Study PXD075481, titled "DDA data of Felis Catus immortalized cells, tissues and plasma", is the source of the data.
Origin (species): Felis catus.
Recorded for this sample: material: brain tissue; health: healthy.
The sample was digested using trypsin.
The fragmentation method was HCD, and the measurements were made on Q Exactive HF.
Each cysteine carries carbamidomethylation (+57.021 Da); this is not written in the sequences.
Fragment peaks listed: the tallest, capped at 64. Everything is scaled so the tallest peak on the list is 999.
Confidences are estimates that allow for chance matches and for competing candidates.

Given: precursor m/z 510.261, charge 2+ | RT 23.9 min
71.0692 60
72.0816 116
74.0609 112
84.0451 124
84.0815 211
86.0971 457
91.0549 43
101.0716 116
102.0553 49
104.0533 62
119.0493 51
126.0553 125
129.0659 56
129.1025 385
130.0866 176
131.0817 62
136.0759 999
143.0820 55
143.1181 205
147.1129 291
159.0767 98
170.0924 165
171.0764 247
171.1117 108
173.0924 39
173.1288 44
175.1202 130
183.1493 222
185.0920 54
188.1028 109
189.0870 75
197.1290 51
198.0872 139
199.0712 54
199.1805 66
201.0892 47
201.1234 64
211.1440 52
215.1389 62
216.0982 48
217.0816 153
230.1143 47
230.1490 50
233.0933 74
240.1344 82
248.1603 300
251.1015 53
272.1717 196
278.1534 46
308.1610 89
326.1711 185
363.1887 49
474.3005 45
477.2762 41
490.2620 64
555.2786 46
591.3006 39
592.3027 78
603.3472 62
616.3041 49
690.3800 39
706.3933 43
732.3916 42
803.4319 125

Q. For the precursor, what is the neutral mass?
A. Applying (m/z − 1.00728) × 2 yields 1018.507 Da.

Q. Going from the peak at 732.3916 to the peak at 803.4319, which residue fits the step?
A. The gap is 71.0403, which matches alanine (A), residue mass 71.0371.

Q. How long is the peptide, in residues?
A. Its length is 9 residues.

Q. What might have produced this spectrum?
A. {"TDAEELVSR": 0.99}

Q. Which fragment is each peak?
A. 72.08 is Imm-V; 74.06 is a1; 84.05 is Imm-E-H2O; 86.10 is Imm-L/I; 102.06 is Imm-E; 175.12 is y1; 189.09 is a2; 199.07 is b2-H2O; 217.08 is b2; 474.30 is y4; 603.35 is y5; 732.39 is y6; 803.43 is y7